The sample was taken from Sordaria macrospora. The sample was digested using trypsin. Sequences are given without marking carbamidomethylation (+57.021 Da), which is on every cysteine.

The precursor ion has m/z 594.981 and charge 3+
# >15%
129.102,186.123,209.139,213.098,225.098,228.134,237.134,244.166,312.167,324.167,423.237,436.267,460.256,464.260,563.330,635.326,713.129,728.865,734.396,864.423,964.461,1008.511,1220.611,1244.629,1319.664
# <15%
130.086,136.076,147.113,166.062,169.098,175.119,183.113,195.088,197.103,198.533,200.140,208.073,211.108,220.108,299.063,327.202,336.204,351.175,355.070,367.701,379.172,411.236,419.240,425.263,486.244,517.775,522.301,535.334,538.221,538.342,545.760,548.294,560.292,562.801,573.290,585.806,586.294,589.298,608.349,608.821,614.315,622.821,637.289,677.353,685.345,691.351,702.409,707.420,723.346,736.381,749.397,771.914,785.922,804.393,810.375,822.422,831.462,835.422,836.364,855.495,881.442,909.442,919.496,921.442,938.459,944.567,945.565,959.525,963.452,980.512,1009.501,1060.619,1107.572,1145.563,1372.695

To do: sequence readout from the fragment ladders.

Precursor neutral mass is 1781.921 Da (m/z 594.981, charge state 3+).

For the y series, read from the C-terminus and start from water plus a proton (19.018):
y2 213.098: +194.080 = perhaps G + H (order unknown)
y3 312.167: +99.069 = V
y4 411.236: +99.069 = V
y5 548.294: +137.058 = H
y6 635.326: +87.032 = S
y7 734.396: +99.070 = V
y9 919.496: +185.100 = perhaps A + N, or G + K, or G + Q (order unknown)
y? 1319.664: +400.168 = residues left unassigned
From the last y ion up to MH+: 463.26 = residues left unassigned

The b-ion series, read from the N-terminus, with a start of 1.007 (one proton):
b2 228.134: +227.127 = perhaps A + R, or L/I + N, or Q + V (order unknown)
b3 327.202: +99.068 = V
b4 464.260: +137.058 = H
b5 563.330: +99.070 = V
b? 749.397: +186.067 = perhaps W, or A + D, or E + G (order unknown)
b? 864.423: +115.026 = D
b? 921.442: +57.019 = G
b? 1372.695: +451.253 = residues left unassigned

The complement of y 734.396 lies 128.10 from b 921.442: K

Partial sequence: (227.127 Da)VHV(186.067 Da)DGKVSHVV(194.080 Da).

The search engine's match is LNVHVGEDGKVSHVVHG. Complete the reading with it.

LN accounts for the 227.127 gap (calc. 227.127).
GE accounts for the 186.067 gap (calc. 186.064).
HG accounts for the 194.080 gap (calc. 194.080).
Peptide mass: 1781.917 Da (calculated).

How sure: confident
What each peak is:
  186.123 internal GK
  195.088 y(2)-18
  197.103 internal SH-28
  200.140 a(2)
  209.139 internal VH-28
  211.108 b(2)-17
  213.098 y(2)
  225.098 internal SH
  228.134 b(2)
  237.134 internal VH
  312.167 y(3)
  324.167 internal VSH
  327.202 b(3)
  336.204 internal VHV
  351.175 internal NVH
  367.701 y(7)^2+
  411.236 y(4)
  423.237 y(8)-17^2+
  436.267 a(4)
  460.256 y(9)^2+
  464.260 b(4)
  486.244 y(14)^3+
  517.775 y(10)^2+
  535.334 a(5)
  548.294 y(5)
  563.330 b(5)
  573.290 y(11)-18^2+
  589.298 prec-17^3+
  635.326 y(6)
  728.865 y(14)^2+
  734.396 y(7)
  736.381 b(14)^2+
  749.397 b(7)
  785.922 b(15)^2+
  835.422 y(16)^2+
  864.423 b(8)
  919.496 y(9)
  921.442 b(9)
  1145.563 y(11)-18
  1220.611 y(12)
  1319.664 y(13)
  1372.695 b(13)